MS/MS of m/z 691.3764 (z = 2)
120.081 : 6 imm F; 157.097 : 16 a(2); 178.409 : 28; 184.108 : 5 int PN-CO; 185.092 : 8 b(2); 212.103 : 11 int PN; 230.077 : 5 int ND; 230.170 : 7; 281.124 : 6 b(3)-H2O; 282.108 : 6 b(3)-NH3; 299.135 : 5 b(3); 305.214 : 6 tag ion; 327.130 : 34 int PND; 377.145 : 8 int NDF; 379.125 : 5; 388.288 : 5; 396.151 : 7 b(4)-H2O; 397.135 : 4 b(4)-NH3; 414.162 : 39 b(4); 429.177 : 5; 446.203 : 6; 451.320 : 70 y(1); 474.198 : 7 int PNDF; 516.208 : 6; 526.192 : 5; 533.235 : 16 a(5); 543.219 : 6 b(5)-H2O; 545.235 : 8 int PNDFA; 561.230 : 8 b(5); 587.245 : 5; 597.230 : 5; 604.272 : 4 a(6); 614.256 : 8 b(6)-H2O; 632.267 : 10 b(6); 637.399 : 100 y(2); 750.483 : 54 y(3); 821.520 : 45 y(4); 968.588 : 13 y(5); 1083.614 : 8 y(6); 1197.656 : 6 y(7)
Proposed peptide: SPNDFALWK[+304.2071]
Certainty: near certain, 99%
Not ruled out: n/a
PTMs: a TMTpro tag on K9 | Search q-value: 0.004

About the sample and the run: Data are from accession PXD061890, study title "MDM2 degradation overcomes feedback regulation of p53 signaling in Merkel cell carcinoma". The sample comes from Homo sapiens. Digestion protease: trypsin. Precursors were fragmented using HCD; instrument: Orbitrap Fusion Lumos.